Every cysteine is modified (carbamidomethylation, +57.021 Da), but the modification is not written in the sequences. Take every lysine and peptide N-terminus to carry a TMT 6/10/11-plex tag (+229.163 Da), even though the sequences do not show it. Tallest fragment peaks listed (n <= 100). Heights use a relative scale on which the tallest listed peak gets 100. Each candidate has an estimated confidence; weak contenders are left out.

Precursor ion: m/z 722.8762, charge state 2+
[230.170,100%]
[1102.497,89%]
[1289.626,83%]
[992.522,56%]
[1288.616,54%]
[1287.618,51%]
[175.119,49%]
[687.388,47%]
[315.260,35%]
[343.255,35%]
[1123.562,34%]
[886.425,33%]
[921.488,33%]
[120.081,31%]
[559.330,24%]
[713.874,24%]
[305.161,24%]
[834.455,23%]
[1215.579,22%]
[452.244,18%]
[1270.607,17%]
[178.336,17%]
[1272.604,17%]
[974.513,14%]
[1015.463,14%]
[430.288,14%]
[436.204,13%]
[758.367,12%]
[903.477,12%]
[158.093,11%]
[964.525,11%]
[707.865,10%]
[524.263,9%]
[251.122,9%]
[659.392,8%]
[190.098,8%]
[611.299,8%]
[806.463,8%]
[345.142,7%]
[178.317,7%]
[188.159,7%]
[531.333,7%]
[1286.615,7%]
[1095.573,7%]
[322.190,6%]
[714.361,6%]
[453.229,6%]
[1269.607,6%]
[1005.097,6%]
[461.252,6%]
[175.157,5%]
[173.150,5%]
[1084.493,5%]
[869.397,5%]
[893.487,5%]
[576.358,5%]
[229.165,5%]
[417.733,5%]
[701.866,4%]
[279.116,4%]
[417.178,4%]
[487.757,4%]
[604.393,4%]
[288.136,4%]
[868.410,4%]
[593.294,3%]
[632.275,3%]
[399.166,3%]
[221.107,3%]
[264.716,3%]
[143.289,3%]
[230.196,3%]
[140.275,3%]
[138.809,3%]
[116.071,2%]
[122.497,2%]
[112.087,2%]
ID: ISEQFSAMFR
Confidence in the match: 99%
PTMs: only the fixed ones | Mass error: -0.3 ppm | Matched intensity: 67% | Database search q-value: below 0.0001
Ions assigned:
ion	m/z
Imm-R-NH3	112.087
Imm-F	120.081
y1-NH3	158.093
y1	175.119
intact tag	230.170
int MF-CO	251.122
int MF	279.116
y2-NH3	305.161
a1	315.260
y2	322.190
b1	343.255
int SEQ	345.142
b2	430.288
y3-NH3	436.204
y3	453.229
y4	524.263
a3	531.333
b3	559.330
y5-H2O	593.294
y5	611.299
a4	659.392
b4	687.388
parent-H2O^2+	713.874
parent-NH3^2+	714.361
y6	758.367
a5	806.463
b5	834.455
y7-H2O	868.410
y7-NH3	869.397
y7	886.425
b6-H2O	903.477
b6	921.488
a7	964.525
b7-H2O	974.513
b7	992.522
y8	1015.463
y9-H2O	1084.493
a8	1095.573
y9	1102.497
b8	1123.562

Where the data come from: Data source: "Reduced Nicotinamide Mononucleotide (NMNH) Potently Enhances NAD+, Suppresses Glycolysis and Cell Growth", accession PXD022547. Sample: Homo sapiens. The sample was digested using trypsin. Instrument: Orbitrap Fusion Lumos; fragmentation: HCD.